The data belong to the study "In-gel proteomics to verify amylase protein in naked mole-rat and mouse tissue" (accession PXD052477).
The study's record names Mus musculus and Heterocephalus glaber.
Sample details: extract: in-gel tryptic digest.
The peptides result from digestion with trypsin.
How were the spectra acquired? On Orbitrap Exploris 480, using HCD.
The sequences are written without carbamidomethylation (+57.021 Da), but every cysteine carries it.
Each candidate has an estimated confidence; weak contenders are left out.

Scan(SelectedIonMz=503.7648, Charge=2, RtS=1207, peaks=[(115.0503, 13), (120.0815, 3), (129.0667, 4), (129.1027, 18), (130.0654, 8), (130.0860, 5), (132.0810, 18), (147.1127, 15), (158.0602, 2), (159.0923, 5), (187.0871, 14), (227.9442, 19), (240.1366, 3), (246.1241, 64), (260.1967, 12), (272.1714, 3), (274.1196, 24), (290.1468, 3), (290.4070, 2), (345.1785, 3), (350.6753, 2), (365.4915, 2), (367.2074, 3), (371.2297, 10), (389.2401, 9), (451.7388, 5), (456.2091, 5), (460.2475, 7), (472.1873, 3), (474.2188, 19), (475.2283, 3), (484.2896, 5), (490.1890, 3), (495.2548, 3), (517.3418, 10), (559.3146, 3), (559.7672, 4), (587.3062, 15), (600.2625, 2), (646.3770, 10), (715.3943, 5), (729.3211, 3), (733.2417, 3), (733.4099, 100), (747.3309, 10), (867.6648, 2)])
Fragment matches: 147.11 [y1 +K]; 260.20 [y2 +L]; 389.24 [y3 +E]; 646.38 [y5 +EK]; 733.41 [y6 +S]; 367.21 [y6++]; 460.25 [y7++ +W]; 274.12 [b2 +SW]; 490.19 [b4 +SE]; 747.33 [b6 +KE]; 129.10 [y1-H2O]; 130.09 [y1-NH3]; 371.23 [y3-H2O]; 715.39 [y6-H2O]; 451.74 [y7-NH3++]; 472.19 [b4-H2O]; 729.32 [b6-H2O]; 246.12 [a2]; 495.25 [precursor-NH3++]; 345.18 [internal-SEK]; 474.22 [internal-SEKE]; 159.09 [imm W]
Leading candidate: SWSEKELK (secure, 99%)
Molecular formula: C45H71N11O15
Monoisotopic mass: 1005.5131 Da
Mass error: +1.9 ppm
Matched intensity: 69%
Bonds covered: 7 of 7
Precursor neutral mass: 1005.515 Da
Residues the ladder does not order: none